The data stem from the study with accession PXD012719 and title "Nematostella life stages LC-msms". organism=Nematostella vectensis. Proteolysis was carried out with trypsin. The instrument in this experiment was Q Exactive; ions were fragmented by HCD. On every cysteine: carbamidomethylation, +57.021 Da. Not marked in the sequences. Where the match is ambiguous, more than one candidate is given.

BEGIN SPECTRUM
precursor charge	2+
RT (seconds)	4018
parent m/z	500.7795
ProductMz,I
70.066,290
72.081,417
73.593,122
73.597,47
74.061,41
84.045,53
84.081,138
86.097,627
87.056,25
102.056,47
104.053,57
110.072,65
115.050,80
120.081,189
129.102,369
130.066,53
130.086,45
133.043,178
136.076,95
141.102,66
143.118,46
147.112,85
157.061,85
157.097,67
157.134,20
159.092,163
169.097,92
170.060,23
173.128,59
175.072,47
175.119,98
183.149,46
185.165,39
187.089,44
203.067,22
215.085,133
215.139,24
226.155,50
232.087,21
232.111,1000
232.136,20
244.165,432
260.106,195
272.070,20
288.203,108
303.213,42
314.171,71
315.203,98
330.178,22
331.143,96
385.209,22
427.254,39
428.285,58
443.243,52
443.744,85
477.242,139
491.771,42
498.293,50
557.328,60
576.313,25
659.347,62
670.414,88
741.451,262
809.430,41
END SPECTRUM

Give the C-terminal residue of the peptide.
Lysine (K)

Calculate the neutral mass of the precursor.
A neutral mass of 999.544 Da follows from (m/z − 1.00728) × 2.

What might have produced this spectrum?
  CVALELAPK (high)

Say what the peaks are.
70.066 is imm(P) | 72.081 is imm(V) | 84.045 is imm(E-H2O) | 84.081 is imm(K-NH3) | 86.097 is imm(L/I) | 102.056 is imm(E) | 129.102 is y1-H2O | 130.086 is y1-NH3 | 133.043 is a1 | 141.102 is internal AP-CO | 147.112 is y1 | 169.097 is internal AP | 226.155 is y2-H2O | 232.111 is a2 | 244.165 is y2 | 260.106 is b2 | 314.171 is internal ALE | 315.203 is y3 | 331.143 is b3 | 427.254 is internal ALEL | 428.285 is y4 | 491.771 is p-H2O++ | 557.328 is y5 | 670.414 is y6 | 741.451 is y7

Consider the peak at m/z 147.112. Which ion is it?
The ion observed at m/z 147.112 is y1. It represents the last residue (K), charge 1+.

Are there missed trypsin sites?
None.